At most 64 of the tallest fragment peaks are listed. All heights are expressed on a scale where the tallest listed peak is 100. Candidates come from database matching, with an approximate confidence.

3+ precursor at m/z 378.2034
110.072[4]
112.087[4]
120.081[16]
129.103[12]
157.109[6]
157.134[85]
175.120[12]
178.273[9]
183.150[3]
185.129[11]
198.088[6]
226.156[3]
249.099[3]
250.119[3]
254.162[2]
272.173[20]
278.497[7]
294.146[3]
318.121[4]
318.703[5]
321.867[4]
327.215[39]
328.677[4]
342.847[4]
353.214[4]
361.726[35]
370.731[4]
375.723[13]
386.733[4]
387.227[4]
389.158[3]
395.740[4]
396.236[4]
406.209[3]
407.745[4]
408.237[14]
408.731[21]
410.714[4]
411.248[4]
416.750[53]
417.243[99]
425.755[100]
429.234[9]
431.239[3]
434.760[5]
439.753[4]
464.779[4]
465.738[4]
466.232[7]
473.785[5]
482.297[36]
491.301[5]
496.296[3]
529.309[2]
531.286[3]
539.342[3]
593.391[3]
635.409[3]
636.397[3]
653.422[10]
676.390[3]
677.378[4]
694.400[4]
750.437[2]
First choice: ALQS[Phospho]PKRPR (almost certain)
Mods: phosphorylation on S4
Calculated monoisotopic mass: 1131.5914 Da
Share of listed intensity explained: 51%
Backbone bonds with an ion: 6 of 8
Precursor neutral mass: 1131.588 Da
Annotated peaks: y(1) at 175.120, y(2) at 272.173, y(5) at 653.422, y(5)++ at 327.215, y(6)++ at 410.714, y(8)++ at 531.286, b(2) at 185.129, y(1)-H2O at 157.109, y(2)-H2O at 254.162, y(3)-NH3 at 411.248, y(4)-NH3 at 539.342, y(5)-NH3 at 636.397, y(5)-NH3++ at 318.703, y(6)-H3PO4++ at 361.726, y(7)-H3PO4++ at 425.755, y(7)-H2O++ at 465.738, y(7)-NH3++ at 466.232, y(8)-H3PO4++ at 482.297, a(2) at 157.134, int PK at 226.156, imm R-NH3 at 112.087

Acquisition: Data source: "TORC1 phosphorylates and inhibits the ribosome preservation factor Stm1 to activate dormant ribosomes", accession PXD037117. Species listed for the study: Saccharomyces cerevisiae and Homo sapiens. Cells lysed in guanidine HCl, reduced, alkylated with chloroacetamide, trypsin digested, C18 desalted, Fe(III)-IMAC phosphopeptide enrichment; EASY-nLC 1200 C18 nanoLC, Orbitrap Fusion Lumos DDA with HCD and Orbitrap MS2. The sample: extract: phosphopeptides (Fe(III)-IMAC enrichment). Mass spectrometer used: Orbitrap Fusion Lumos.